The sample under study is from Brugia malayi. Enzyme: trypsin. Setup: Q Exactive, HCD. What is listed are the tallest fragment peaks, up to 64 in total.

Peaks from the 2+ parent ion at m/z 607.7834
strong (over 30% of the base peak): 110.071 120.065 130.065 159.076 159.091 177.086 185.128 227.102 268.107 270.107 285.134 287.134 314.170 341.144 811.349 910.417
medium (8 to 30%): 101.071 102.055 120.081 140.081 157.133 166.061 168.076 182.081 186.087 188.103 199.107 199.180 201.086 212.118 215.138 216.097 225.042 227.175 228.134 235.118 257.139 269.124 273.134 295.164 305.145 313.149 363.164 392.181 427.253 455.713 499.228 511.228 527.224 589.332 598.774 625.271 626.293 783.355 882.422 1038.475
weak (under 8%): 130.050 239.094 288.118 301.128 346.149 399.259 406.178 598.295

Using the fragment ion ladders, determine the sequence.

The neutral mass is 1213.552 Da for the 2+ precursor at m/z 607.7834.

Take water plus a proton (19.018) as the start and read the y series from the C-terminus:
y1 120.065: +101.047 = T
y2 177.086: +57.021 = G
y3 305.145: +128.059 = Q
Going from the last y ion to the whole peptide (MH+): 909.41 = a gap (residues unknown)

With a proton (1.007) as the starting point, the b ladder from the N-terminus reads:
b2 285.134: +284.127 = maybe F + H; order not shown
b4 511.228: +226.094 = maybe E + P; order not shown
b5 625.271: +114.043 = N
b6 811.349: +186.078 = W
b7 910.417: +99.068 = V
b8 1038.475: +128.058 = Q
Interval from the last b ion to the full peptide (MH+ less H2O): 158.07 = maybe A + S, or G + T; order not shown

Partial sequence: [284.127][226.094]NWVQGT.

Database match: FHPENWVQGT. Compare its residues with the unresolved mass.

Gap 284.127 -> FH (284.127)
Gap 226.094 -> PE (226.095)
Whole peptide: calculated 1213.552 Da, measured 1213.552.

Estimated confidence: 99%
Peak assignments: 101.071 Imm-Q | 102.055 y1-H2O | 110.071 Imm-H | 120.065 y1 | 120.081 Imm-F | 159.076 y2-H2O | 159.091 Imm-W | 177.086 y2 | 186.087 int QG | 199.107 int PE-CO | 227.102 int PE | 228.134 int VQ | 235.118 int HP | 257.139 a2 | 273.134 int NW-CO | 285.134 b2 | 287.134 y3-H2O | 288.118 y3-NH3 | 301.128 int NW | 305.145 y3 | 341.144 int PEN | 406.178 b6^2 | 455.713 b7^2 | 511.228 b4 | 527.224 int PENW | 598.774 parent-H2O^2 | 625.271 b5 | 626.293 int PENWV | 783.355 a6 | 811.349 b6 | 882.422 a7 | 910.417 b7 | 1038.475 b8